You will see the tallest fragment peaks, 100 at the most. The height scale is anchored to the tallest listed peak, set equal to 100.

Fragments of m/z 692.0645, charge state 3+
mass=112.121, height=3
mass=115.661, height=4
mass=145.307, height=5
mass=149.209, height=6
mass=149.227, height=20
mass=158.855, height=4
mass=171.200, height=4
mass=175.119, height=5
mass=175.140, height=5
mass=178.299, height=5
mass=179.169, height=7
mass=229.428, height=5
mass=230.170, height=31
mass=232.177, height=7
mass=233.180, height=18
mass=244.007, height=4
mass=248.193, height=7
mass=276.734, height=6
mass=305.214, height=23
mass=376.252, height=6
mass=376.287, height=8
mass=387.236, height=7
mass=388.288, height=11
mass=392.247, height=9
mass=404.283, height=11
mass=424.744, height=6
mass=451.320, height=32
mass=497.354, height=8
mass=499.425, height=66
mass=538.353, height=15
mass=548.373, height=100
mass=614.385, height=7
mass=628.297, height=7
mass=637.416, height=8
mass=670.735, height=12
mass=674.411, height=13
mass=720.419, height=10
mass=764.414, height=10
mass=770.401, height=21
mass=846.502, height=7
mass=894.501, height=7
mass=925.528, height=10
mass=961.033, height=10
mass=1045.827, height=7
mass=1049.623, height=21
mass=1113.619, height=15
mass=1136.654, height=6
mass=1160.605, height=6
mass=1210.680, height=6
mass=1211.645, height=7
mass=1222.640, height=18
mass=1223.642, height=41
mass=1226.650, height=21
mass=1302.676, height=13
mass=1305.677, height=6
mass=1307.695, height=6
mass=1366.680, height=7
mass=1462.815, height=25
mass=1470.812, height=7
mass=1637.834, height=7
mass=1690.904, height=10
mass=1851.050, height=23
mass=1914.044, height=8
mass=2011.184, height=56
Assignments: y_1+ (451.320); y_2+ (548.373); y_4+ (720.419); y_5++ (424.744); b_4+ (1113.619); b_4-CH4SO+ (1049.623); b_8-CH4SO+ (1462.815); precursor-CH4SO+++ (670.735); cleaved tag (305.214)
Best hit: (tmtpro)-NK(tmtpro)M(ox)DIQGDPK(tmtpro)
Confidence in the match: firm, 99%
PTMs: a TMTpro tag on the N-terminus, a TMTpro tag on K2, oxidation on M3 and a TMTpro tag on K10
Theoretical neutral mass: 2073.1710 Da
Precursor mass error: +0.3 ppm
Bond coverage: 5 of 9
From protein: Myosin-binding protein H (Mybph, P70402)
Precursor neutral mass: 2073.172 Da

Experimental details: Organism: Mus musculus. Sample details: strain: C57BL/6J; genotype: wild type; mixed in run: ages 6, 15, 24 and 30 months. The digesting enzyme was trypsin. The mass spectrometer was Orbitrap Fusion Lumos.